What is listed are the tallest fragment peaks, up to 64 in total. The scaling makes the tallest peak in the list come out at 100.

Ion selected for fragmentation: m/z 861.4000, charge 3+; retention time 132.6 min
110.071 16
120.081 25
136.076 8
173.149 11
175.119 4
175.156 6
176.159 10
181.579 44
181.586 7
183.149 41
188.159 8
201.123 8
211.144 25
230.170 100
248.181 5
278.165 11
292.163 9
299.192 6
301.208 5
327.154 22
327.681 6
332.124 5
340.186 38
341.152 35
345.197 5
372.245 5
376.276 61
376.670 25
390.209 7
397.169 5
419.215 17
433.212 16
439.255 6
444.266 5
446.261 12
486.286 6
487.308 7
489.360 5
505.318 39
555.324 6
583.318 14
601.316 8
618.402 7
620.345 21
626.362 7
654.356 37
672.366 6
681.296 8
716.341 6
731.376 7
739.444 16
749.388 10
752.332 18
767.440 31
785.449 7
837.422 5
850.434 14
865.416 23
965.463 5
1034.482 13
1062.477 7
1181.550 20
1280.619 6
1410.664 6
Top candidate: (tmt)-S(ph)FHAIPIEVFS(ph)DTEDEK(tmt) (confidence 99%)
Theoretical neutral mass: 2581.1796 Da
Precursor error: -0.6 ppm
Organism: Plasmodium falciparum
Fragment annotation:
immonium H	110.071
immonium F	120.081
int IP-CO	183.149
int IP	211.144
intact tag	230.170
b3-H3PO4++	292.163
b4-H3PO4++	327.681
int PIE	340.186
b3++	341.152
y1+	376.276
b4++	376.670
b1+	397.169
b5++	433.212
int PIEV	439.255
b2-H3PO4+	446.261
y2-H2O+	487.308
y2+	505.318
b3-H3PO4+	583.318
y3+	620.345
b4-H3PO4+	654.356
b3+	681.296
y4-H2O+	731.376
y4+	749.388
b4+	752.332
b5-H3PO4+	767.440
a5+	837.422
y5+	850.434
b5+	865.416
y6+	965.463
y7-H3PO4+	1034.482
y8-H3PO4+	1181.550
y9-H3PO4+	1280.619

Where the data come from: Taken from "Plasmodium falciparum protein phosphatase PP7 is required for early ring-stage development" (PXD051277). Species of origin: Plasmodium falciparum 3D7. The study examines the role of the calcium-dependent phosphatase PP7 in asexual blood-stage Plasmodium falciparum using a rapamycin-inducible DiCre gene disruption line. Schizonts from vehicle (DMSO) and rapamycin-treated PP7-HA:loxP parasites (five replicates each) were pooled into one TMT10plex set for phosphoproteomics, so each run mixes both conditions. Sample conditions: strain: 3D7 DiCre PP7-HA:loxP; material: schizonts (saponin-lysed parasite pellet); medium: RPMI 1640 with Albumax II in human erythrocytes; extract: SMOAC phosphopeptide enrichment, basic reversed-phase fractionation; tmt channels: vehicle (DMSO) vs rapamycin-induced PP7 disruption, 5 each; fraction: fraction 4. Proteins were digested with trypsin. Tandem mass spectra were obtained on Orbitrap Eclipse by means of HCD fragmentation.